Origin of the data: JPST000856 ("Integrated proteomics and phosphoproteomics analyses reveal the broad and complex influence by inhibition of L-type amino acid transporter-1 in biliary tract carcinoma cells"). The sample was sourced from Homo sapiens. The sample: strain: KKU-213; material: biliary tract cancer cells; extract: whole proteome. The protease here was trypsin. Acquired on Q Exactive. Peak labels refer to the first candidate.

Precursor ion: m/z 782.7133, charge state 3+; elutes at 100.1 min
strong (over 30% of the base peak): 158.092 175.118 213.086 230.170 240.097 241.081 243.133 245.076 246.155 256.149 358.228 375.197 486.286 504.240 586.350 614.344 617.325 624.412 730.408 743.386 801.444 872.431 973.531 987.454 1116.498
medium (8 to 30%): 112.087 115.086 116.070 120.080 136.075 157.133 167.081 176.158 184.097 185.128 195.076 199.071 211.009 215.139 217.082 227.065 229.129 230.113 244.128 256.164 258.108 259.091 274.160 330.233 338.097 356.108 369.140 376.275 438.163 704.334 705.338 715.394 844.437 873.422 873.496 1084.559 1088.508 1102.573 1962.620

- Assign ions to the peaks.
  m/z 175.118: y1
m/z 246.155: y2
m/z 375.197: y3
m/z 504.240: y4
m/z 617.325: y5
m/z 730.408: y6
m/z 801.444: y7
m/z 973.531: y9
m/z 1102.573: y10
m/z 358.228: b1
m/z 486.286: b2
m/z 614.344: b3
m/z 743.386: b4
m/z 872.431: b5
m/z 987.454: b6
m/z 1116.498: b7
m/z 158.092: y1-NH3
m/z 229.129: y2-NH3
m/z 1084.559: y10-H2O
m/z 330.233: a1
m/z 586.350: a3
m/z 715.394: a4
m/z 844.437: a5
m/z 1088.508: a7
m/z 157.133: AL-CO internal
m/z 185.128: AL internal
m/z 215.139: LE-CO internal
m/z 217.082: ED-CO internal
m/z 227.065: ED-H2O internal
m/z 230.113: QE-CO internal
m/z 240.097: QE-H2O internal
m/z 241.081: EE-H2O internal
m/z 243.133: LE internal
m/z 244.128: TAA internal
m/z 245.076: ED internal
m/z 256.164: AAL internal
m/z 258.108: QE internal
m/z 259.091: EE internal
m/z 112.087: imm R-NH3
m/z 230.170: tag ion

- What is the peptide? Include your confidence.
  [+229.1629]-QQQEEDEQETAALLEEAR
Chance of being right: 99%